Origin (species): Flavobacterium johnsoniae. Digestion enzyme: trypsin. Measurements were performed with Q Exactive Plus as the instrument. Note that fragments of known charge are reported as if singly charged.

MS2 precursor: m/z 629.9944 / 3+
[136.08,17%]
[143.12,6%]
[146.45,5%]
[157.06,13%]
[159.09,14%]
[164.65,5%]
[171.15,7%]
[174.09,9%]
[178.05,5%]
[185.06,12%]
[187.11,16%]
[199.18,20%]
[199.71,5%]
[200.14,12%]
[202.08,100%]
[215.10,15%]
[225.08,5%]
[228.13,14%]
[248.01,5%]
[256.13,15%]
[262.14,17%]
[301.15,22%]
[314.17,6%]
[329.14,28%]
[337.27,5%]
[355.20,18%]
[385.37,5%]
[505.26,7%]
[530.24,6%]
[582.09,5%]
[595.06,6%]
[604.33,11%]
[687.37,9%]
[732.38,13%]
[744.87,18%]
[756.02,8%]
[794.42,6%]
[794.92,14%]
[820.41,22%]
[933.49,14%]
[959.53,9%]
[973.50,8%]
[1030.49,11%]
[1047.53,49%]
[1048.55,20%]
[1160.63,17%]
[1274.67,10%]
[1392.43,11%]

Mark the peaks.
262.14 → y2 +DK
505.26 → y4 +KD
604.33 → y5 +V
820.41 → y7 +TD
933.49 → y8 +L
1047.53 → y9 +N
1160.63 → y10 +I
1274.67 → y11 +N
687.37 → y12++ +V
744.87 → y13++ +D
794.42 → y14++ +V
202.08 → b2 +SN
301.15 → b3 +V
1030.49 → y9-NH3
185.06 → b2-NH3
174.09 → a2
187.11 → int. VD-CO
200.14 → int. NI-CO
215.10 → int. VD
228.13 → int. NI
314.17 → int. VVD
329.14 → int. DVN

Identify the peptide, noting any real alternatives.
1. SNVVDVNINLTDVKDDK (prob. 99%)

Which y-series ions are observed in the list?
y2, y4, y5, y7, y8, y9, y10, y11, y12, y13 and y14.

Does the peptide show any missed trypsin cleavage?
Yes; the enzyme missed 1, after K14.

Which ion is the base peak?
The ion b2 gives the peak at m/z 202.08; it corresponds to the first 2 residues (SN), charge 1+.

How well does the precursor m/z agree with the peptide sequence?
From the calculated m/z, 629.9935, an error of +1.5 ppm follows.